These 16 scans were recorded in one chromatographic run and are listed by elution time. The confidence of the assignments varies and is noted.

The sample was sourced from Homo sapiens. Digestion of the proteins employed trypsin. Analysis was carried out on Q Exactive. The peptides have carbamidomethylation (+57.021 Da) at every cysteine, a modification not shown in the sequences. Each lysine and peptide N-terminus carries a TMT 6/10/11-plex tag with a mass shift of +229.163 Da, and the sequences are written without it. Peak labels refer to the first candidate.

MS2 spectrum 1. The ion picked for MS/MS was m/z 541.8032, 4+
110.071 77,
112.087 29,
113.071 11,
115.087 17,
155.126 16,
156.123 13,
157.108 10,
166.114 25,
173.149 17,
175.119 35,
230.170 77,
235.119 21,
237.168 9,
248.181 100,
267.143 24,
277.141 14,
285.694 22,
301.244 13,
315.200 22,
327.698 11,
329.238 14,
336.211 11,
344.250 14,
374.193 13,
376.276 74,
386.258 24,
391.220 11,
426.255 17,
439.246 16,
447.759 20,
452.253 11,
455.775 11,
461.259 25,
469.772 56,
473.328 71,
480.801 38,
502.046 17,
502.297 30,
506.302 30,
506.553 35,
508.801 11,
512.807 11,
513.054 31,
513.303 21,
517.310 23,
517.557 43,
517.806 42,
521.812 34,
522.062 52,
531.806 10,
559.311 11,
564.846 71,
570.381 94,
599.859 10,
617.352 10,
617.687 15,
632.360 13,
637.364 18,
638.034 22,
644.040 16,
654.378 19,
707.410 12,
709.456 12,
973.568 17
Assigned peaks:
110.071  imm(H)
112.087  imm(R-NH3)
230.170  cleaved tag
237.168  y2²⁺
285.694  y3²⁺
327.698  b3-NH3²⁺
336.211  b3²⁺
376.276  y1
391.220  int. PHR
426.255  b5-H2O²⁺
469.772  b6-H3PO4²⁺
473.328  y2
480.801  y6²⁺
517.310  precursor-H3PO4⁴⁺
517.557  precursor-H3PO4⁴⁺ M+1
517.806  precursor-H3PO4⁴⁺ M+2
559.311  int. PAPHR
564.846  y8²⁺
570.381  y3
709.456  y4-NH3
Interpretation: RERPTS[+79.9663]PAPHRPPK
Probability: 0.75
Other contenders: RERPT[+79.9663]SPAPHRPPK (0.15)

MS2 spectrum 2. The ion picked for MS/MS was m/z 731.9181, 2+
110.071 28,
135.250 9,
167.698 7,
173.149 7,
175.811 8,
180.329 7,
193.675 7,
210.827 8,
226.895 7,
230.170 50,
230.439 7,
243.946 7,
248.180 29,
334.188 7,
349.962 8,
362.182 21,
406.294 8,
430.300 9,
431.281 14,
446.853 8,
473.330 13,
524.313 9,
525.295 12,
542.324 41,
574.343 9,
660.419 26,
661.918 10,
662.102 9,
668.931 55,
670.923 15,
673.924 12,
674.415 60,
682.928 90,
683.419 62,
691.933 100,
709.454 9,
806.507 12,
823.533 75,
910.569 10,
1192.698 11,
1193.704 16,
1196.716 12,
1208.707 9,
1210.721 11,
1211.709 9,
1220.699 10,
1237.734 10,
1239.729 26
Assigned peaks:
230.170  cleaved tag
473.330  y2
542.324  b3-H3PO4
682.928  precursor-H3PO4²⁺
709.454  y4-NH3
806.507  y5-NH3
823.533  y5
Interpretation: SRS[+79.9663]PPRPK
Probability: 0.50
Other contenders: S[+79.9663]RSPPRPK (0.35)

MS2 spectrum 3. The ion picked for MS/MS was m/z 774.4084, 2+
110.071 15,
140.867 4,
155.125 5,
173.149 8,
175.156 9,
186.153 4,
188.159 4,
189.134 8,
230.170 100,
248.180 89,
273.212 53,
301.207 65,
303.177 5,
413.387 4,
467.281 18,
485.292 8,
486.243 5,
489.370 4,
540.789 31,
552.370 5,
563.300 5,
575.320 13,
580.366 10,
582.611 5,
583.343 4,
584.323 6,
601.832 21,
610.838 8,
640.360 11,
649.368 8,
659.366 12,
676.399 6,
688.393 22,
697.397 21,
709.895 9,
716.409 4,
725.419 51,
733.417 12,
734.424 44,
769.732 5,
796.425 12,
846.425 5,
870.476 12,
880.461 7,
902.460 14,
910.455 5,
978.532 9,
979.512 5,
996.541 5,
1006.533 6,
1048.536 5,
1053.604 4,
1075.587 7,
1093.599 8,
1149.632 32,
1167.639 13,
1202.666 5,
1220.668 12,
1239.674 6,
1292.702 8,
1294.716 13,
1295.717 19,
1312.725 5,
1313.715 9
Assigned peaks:
110.071  imm(H)
230.170  cleaved tag
273.212  a1
301.207  b1
575.320  y8-H3PO4²⁺
580.366  b4-H3PO4
725.419  precursor-H3PO4²⁺
733.417  y4
870.476  y5
1149.632  y8-H3PO4
Interpretation: APT[+79.9663]VHEMPK
Probability: 0.90
Other contenders: none found
Precursor error: +2.5 ppm
Residues whose order the peaks leave open: P2-V4, E6-K9

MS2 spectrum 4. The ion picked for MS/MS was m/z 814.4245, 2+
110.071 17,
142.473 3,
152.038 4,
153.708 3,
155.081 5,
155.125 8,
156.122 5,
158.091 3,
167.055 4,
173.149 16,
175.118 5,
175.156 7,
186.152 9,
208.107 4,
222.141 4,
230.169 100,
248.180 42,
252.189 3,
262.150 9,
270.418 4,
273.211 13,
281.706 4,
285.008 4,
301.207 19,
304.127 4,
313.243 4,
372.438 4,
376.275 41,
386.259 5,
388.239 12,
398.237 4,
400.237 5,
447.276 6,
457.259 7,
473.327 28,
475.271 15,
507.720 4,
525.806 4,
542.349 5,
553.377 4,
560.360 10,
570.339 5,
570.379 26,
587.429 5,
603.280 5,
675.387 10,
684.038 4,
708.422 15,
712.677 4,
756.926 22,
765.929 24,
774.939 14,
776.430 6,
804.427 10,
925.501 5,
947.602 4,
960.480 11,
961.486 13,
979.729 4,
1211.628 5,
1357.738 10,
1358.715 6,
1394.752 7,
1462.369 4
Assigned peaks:
230.169  cleaved tag
273.211  a1
301.207  b1
376.275  y1
388.239  b2
447.276  a3
457.259  b3-H2O
473.327  y2
475.271  b3
570.339  b4-H2O
570.379  y3
675.387  b5
776.430  a6
804.427  b6
960.480  b8-H3PO4
961.486  b8-H3PO4 M+1
Interpretation: ASSLSESS[+79.9663]PPK
Probability: 0.75
Other contenders: ASSLSES[+79.9663]SPPK (0.25)

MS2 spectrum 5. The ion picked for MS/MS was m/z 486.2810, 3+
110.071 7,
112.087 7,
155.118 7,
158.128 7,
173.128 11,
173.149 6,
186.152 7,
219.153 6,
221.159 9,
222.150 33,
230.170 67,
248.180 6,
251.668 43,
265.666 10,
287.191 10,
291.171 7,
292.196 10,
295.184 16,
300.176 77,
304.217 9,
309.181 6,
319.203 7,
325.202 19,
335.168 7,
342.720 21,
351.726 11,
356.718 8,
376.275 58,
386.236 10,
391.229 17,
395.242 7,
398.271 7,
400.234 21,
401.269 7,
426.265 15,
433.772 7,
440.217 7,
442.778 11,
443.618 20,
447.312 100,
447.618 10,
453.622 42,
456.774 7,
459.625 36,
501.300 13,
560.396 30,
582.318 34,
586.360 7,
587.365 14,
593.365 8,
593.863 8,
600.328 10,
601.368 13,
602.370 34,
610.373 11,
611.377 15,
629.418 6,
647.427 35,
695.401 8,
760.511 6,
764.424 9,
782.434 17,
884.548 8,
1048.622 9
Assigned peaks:
112.087  imm(R-NH3)
222.150  b2²⁺
230.170  cleaved tag
265.666  b3²⁺
287.191  b1
300.176  b4-H3PO4²⁺
356.718  b5-H3PO4²⁺
376.275  y1
400.234  b6-H3PO4²⁺
426.265  b2-NH3
440.217  b6-H2O²⁺
447.312  y2
453.622  precursor-H3PO4³⁺
456.774  b7-H3PO4²⁺
560.396  y3
629.418  y4-H2O
647.427  y4
760.511  y5
Interpretation: GRSS[+79.9663]LSLAK
Probability: 0.90
Other contenders: GRS[+79.9663]SLSLAK (0.10)
Precursor error: -0.3 ppm
Residues whose order the peaks leave open: none

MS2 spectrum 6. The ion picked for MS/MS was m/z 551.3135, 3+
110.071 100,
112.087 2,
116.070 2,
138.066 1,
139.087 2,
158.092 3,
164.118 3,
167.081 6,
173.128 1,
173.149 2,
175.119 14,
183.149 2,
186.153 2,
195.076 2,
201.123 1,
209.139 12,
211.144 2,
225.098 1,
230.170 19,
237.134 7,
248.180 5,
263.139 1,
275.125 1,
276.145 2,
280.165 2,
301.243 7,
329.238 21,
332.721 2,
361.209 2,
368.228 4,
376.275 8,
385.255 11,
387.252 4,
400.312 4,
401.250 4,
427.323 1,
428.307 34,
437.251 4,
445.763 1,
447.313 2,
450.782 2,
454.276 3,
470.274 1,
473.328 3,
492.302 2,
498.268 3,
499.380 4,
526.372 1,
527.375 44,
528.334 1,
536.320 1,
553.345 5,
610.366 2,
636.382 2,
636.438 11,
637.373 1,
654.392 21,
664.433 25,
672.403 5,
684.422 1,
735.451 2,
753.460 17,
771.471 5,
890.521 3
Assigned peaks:
110.071  imm(H)
112.087  imm(R-NH3)
158.092  y1-NH3
173.128  int. VT-CO
175.119  y1
183.149  int. PL-CO
201.123  int. VT
209.139  int. VH-CO
211.144  int. PL
230.170  cleaved tag
237.134  int. VH
275.125  int. HH
301.243  a1
329.238  b1
332.721  b4²⁺
368.228  y3-NH3
385.255  y3
400.312  a2
401.250  b5²⁺
428.307  b2
437.251  int. HVTV
445.763  y8-H3PO4²⁺
450.782  b6²⁺
454.276  y4-H3PO4
492.302  b7-H2O²⁺
499.380  a3
527.375  b3
553.345  y5-H3PO4
636.438  a4
654.392  y6-H3PO4
664.433  b4
753.460  y7-H3PO4
890.521  y8-H3PO4
Interpretation: VVVHHVTVS[+79.9663]PLR
Probability: 0.95
Other contenders: VVVHHVT[+79.9663]VSPLR (0.05)
Precursor error: +0.8 ppm
Residues whose order the peaks leave open: T7-S9, P10-L11

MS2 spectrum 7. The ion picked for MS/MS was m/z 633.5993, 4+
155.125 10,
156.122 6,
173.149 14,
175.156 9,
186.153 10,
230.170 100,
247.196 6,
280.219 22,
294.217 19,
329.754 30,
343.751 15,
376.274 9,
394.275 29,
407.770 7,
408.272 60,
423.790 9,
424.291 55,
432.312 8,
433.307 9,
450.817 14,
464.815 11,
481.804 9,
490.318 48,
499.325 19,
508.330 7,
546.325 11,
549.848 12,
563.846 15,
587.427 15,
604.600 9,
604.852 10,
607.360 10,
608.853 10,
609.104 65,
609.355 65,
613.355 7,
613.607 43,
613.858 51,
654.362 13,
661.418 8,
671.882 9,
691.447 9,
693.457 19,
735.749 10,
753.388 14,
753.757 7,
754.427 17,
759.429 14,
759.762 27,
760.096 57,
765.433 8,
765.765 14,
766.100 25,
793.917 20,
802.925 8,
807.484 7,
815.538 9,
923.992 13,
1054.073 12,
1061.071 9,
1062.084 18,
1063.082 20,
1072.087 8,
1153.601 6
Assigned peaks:
230.170  cleaved tag
294.217  b1²⁺
343.751  b2²⁺
376.274  y1
408.272  b3²⁺
424.291  y4²⁺
464.815  b4²⁺
481.804  y5²⁺
490.318  y3
499.325  b5-H3PO4²⁺
546.325  y6²⁺
563.846  b6-H3PO4²⁺
587.427  b1
607.360  b7-H3PO4²⁺
609.104  precursor-H3PO4⁴⁺
609.355  precursor-H3PO4⁴⁺ M+1
654.362  y8²⁺
671.882  b8-H3PO4²⁺
753.388  y10-H3PO4²⁺
793.917  b10-H3PO4²⁺
815.538  b3
923.992  y13-H3PO4²⁺
Interpretation: KVELS[+79.9663]ESEEDKGGK
Probability: 0.98
Other contenders: none found
Precursor error: -0.9 ppm
Residues whose order the peaks leave open: S5-E6, S7-E8

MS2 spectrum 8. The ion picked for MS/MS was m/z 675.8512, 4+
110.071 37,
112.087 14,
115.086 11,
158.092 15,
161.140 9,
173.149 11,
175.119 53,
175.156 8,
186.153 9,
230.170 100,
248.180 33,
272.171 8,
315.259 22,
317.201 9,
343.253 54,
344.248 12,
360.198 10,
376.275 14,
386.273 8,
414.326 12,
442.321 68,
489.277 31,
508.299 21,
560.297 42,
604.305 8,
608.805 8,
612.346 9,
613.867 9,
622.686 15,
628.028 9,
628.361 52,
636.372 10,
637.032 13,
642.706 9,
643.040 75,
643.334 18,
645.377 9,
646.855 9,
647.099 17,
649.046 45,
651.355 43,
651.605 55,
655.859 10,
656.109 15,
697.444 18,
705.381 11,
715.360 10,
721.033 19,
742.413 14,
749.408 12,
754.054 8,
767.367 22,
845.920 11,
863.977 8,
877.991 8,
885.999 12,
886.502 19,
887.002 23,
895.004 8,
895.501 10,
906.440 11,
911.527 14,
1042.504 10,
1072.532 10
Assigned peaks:
110.071  imm(H)
112.087  imm(R-NH3)
158.092  y1-NH3
175.119  y1
230.170  cleaved tag
315.259  a1
343.253  b1
414.326  a2
442.321  b2
489.277  y4
560.297  y9²⁺
604.305  y5
643.334  y11-H3PO4²⁺
651.355  precursor-H3PO4⁴⁺
651.605  precursor-H3PO4⁴⁺ M+1
697.444  b5
742.413  b12-H3PO4²⁺
767.367  y6
906.440  y7-NH3
Interpretation: LVPTGPTHREPS[+79.9663]PVRYDNLSR
Probability: 0.90
Other contenders: none found
Precursor error: +0.3 ppm
Residues whose order the peaks leave open: P3-G5, P6-S12, P13-R15, N18-S20

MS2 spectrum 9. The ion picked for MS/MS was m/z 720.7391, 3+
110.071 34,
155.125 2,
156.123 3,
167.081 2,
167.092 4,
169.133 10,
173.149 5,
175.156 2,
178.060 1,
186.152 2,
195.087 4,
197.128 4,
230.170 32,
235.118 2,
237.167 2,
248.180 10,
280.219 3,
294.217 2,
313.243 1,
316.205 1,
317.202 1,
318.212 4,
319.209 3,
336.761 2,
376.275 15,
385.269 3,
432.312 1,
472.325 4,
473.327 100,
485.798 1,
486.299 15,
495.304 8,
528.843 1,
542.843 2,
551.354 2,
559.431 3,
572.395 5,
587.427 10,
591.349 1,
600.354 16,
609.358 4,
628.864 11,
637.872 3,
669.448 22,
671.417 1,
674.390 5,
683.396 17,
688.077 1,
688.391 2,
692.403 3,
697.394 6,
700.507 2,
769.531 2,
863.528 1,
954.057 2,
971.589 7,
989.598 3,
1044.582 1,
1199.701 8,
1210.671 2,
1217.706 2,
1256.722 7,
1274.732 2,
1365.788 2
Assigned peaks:
110.071  imm(H)
167.092  int. GH-CO
169.133  int. PV-CO
195.087  int. GH
197.128  int. PV
230.170  cleaved tag
235.118  int. HP
237.167  y2²⁺
294.217  b1²⁺
376.275  y1
385.269  b3-H3PO4²⁺
473.327  y2
486.299  b5-H3PO4²⁺
542.843  b6-H3PO4²⁺
559.431  a1
572.395  y3
587.427  b1
600.354  b7-H3PO4²⁺
628.864  b8-H3PO4²⁺
669.448  y4
688.077  precursor-H3PO4³⁺
697.394  b9-H3PO4²⁺
700.507  b2
769.531  b3-H3PO4
863.528  y6
971.589  b5-H3PO4
1199.701  b7-H3PO4
1256.722  b8-H3PO4
Interpretation: KIS[+79.9663]SDLDGHPVPK
Probability: 0.90
Other contenders: KISS[+79.9663]DLDGHPVPK (0.05)
Precursor error: -0.2 ppm
Residues whose order the peaks leave open: S3-D7, G8-H9

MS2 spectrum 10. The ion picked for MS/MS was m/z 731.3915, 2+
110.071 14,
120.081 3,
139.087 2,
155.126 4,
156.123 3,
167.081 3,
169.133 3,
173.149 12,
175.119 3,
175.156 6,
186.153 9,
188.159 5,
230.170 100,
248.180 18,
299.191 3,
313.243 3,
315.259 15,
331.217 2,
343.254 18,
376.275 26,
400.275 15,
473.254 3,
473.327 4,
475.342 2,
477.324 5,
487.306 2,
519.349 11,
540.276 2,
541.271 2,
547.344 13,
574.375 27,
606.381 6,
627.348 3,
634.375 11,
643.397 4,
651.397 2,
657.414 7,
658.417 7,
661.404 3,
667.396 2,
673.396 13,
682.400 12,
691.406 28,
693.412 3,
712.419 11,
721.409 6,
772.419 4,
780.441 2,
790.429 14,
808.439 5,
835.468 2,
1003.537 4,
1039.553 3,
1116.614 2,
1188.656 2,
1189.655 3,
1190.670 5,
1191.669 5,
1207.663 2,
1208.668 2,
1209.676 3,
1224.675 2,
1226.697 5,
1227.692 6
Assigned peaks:
120.081  imm(F)
230.170  cleaved tag
315.259  a1
343.254  b1
376.275  y1
400.275  b2
477.324  y2
519.349  a3
547.344  b3
574.375  y3
606.381  a4
634.375  b4
643.397  y4-H3PO4
682.400  precursor-H3PO4²⁺
693.412  a5
721.409  b5
790.429  b6-H3PO4
Interpretation: LGFSSS[+79.9663]PTK
Probability: 0.95
Other contenders: none found
Precursor error: +0.2 ppm
Residues whose order the peaks leave open: none

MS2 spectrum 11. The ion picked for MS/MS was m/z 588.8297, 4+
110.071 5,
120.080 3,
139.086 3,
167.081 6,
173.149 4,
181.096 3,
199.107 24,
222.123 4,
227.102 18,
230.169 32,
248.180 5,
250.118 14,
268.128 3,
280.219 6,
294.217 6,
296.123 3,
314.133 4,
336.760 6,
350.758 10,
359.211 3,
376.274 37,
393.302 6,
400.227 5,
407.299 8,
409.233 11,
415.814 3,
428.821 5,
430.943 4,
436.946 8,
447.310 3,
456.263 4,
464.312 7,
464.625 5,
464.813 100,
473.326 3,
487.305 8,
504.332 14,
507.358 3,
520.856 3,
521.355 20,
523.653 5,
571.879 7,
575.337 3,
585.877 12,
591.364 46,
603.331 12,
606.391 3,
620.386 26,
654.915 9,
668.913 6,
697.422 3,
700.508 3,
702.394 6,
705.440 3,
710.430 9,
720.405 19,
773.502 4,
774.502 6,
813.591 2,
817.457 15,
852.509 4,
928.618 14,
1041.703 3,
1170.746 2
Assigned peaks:
181.096  int. PT-H2O
199.107  int. PT
227.102  int. PE
230.169  cleaved tag
294.217  b1²⁺
296.123  int. PES-H2O
314.133  int. PES
350.758  b2²⁺
376.274  y1
400.227  y5-H2O²⁺
407.299  b3²⁺
409.233  y5²⁺
464.813  b4²⁺
487.305  y2-NH3
504.332  y2
521.355  b5²⁺
585.877  b6²⁺
591.364  y3
620.386  b7-H3PO4²⁺
668.913  b8-H3PO4²⁺
700.508  b2
702.394  y4-H2O
720.405  y4
813.591  b3
817.457  y5
928.618  b4
1041.703  b5
1170.746  b6
Interpretation: KLIDLES[+79.9663]PTPESQK
Probability: 0.99
Other contenders: none found
Precursor error: -2.6 ppm
Residues whose order the peaks leave open: S7-T9

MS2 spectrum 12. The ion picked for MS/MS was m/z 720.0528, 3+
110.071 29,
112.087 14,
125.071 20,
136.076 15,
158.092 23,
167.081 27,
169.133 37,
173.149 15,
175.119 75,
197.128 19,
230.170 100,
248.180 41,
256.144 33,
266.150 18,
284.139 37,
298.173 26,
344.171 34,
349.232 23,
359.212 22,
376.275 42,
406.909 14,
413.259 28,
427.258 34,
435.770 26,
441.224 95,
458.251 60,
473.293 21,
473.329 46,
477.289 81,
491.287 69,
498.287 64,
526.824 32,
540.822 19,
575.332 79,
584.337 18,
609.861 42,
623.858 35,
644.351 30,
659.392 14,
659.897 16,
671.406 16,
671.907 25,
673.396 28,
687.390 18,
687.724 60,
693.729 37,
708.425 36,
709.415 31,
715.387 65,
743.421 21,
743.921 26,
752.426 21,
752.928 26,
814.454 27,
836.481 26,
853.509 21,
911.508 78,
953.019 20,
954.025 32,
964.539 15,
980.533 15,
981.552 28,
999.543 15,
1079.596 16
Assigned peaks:
112.087  imm(R-NH3)
158.092  y1-NH3
169.133  int. PV-CO
175.119  y1
197.128  int. PV
230.170  cleaved tag
256.144  int. PW-CO
284.139  int. PW
298.173  b3-NH3²⁺
344.171  y2-NH3
359.212  b1
427.258  b5²⁺
441.224  y3-NH3
458.251  y3
491.287  b6²⁺
498.287  b2-NH3
540.822  b7²⁺
575.332  b8-H3PO4²⁺
623.858  b9-H3PO4²⁺
644.351  y5
673.396  b10-H3PO4²⁺
687.390  precursor-H3PO4³⁺
708.425  b4-NH3
715.387  y6
752.426  b12-H3PO4²⁺
752.928  b12-H3PO4²⁺ M+1
814.454  y7
836.481  b5-NH3
853.509  b5
911.508  y8
964.539  b6-NH3
980.533  y9-H3PO4
1079.596  y10-H3PO4
Interpretation: ERPLQQVS[+79.9663]PVASVPWR
Probability: 0.99
Other contenders: none found
Precursor error: +3.1 ppm
Residues whose order the peaks leave open: R2-Q5, S12-V13, P14-W15

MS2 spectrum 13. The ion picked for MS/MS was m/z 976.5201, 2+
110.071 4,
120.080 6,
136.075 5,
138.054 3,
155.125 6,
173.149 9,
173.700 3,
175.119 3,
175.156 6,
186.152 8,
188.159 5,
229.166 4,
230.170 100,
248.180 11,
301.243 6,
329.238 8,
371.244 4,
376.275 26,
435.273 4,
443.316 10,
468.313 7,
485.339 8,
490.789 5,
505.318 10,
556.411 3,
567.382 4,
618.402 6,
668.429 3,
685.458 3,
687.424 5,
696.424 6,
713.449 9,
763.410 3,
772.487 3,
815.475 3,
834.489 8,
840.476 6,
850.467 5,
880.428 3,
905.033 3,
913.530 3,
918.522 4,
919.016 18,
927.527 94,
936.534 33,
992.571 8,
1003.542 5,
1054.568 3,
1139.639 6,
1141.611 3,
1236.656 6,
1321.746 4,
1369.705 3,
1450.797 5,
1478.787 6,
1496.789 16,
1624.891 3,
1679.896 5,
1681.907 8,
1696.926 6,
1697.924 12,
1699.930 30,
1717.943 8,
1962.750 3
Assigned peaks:
120.080  imm(F)
136.075  imm(Y)
230.170  cleaved tag
301.243  a1
329.238  b1
376.275  y1
468.313  b2-NH3
485.339  b2
505.318  y2
556.411  a3
567.382  b3-NH3
618.402  y3
685.458  a4
687.424  y4-H3PO4
696.424  b4-NH3
713.449  b4
763.410  y11-H3PO4²⁺
834.489  y5-H3PO4
840.476  b6-NH3
927.527  precursor-H3PO4²⁺
1003.542  b7-NH3
1054.568  y7-H3PO4
1141.611  y8-H3PO4
1236.656  b9-H3PO4
1478.787  b11-H3PO4
Interpretation: VRVESGYFS[+79.9663]LEK
Probability: 0.99
Other contenders: none found
Precursor error: +1.8 ppm
Residues whose order the peaks leave open: V3-E4, S5-S9

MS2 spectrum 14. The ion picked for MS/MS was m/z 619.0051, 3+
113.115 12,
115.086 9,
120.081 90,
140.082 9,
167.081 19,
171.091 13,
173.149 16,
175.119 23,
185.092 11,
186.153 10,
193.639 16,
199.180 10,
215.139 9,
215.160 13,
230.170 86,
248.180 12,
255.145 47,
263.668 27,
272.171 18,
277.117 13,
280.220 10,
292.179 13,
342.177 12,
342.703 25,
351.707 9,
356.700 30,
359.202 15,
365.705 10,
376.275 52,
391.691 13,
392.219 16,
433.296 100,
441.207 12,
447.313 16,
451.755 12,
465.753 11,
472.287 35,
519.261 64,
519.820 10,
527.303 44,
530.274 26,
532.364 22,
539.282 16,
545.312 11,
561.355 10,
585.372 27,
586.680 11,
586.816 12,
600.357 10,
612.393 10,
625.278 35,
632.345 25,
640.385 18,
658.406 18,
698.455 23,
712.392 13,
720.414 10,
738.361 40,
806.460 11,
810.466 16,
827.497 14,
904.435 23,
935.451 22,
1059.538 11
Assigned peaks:
230.170  cleaved tag
376.275  y1
433.296  y2
527.303  b3-H3PO4
532.364  y3
625.278  b3
640.385  b4-H3PO4
738.361  b4
904.435  b6-H2O
Interpretation: S[+79.9663]LDLPSIGGSSVGK
Probability: 0.90
Other contenders: none found
Precursor error: +1.6 ppm
Residues whose order the peaks leave open: S1-D3, P5-S11

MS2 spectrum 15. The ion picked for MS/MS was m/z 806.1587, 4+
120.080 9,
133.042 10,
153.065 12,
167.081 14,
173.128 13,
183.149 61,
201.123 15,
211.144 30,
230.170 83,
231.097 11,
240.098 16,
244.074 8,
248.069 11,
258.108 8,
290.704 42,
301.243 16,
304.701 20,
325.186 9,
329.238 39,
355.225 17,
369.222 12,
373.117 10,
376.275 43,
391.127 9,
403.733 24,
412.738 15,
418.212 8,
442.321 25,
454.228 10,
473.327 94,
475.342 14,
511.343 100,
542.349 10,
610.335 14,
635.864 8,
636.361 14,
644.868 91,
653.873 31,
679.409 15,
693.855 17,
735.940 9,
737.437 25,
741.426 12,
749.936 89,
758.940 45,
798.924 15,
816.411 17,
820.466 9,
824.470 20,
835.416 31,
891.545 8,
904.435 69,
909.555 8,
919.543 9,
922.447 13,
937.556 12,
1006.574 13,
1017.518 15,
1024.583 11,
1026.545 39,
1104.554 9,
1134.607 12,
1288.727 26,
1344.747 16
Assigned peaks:
133.042  imm(C(cam))
173.128  int. SL-CO
183.149  int. IP-CO
201.123  int. SL
211.144  int. IP
230.170  cleaved tag
231.097  int. TE
248.069  int. SC
301.243  a1
325.186  int. PLN
329.238  b1
373.117  int. CTE-H2O
376.275  y1
391.127  int. CTE
442.321  b2
454.228  int. PLNE
473.327  y2
511.343  b3-H3PO4
542.349  y3-H3PO4
644.868  y9-H3PO4²⁺
679.409  y4-H3PO4
693.855  y9²⁺
737.437  b5-H3PO4
749.936  y11-H3PO4²⁺
798.924  y11²⁺
824.470  b6-H3PO4
835.416  b5
904.435  b6-H2O
922.447  b6
937.556  b7-H3PO4
1017.518  b7-H2O
1024.583  b8-H3PO4
1104.554  b8-H2O
1288.727  y9-H3PO4
Interpretation: VLS[+79.9663]PESLSCTEIPIPLNERHS[+79.9663]PK
Probability: 0.99
Other contenders: none found
Precursor error: +1.5 ppm
Residues whose order the peaks leave open: S3-E5, L7-I12, P13-I14, P15-S21

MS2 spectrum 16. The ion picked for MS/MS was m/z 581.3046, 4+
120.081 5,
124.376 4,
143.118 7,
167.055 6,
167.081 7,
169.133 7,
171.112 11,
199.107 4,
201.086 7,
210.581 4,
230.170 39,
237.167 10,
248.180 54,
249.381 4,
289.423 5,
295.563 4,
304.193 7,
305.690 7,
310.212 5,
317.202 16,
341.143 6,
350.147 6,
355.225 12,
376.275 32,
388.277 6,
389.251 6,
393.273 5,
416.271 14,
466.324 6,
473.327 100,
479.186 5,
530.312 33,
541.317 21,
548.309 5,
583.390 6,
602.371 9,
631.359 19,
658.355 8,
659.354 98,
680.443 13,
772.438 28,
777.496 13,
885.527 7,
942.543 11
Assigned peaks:
143.118  int. LG-CO
171.112  int. LG
201.086  int. AE
230.170  cleaved tag
237.167  y2²⁺
317.202  b1
341.143  int. PNE
376.275  y1
388.277  a2
416.271  b2
473.327  y2
530.312  b3
602.371  y3
631.359  a4
659.354  b4
772.438  b5
885.527  b6
942.543  b7
Interpretation: SVNEILGLAESS[+79.9663]PNEPK
Probability: 0.80
Other contenders: SVNEILGLAES[+79.9663]SPNEPK (0.20)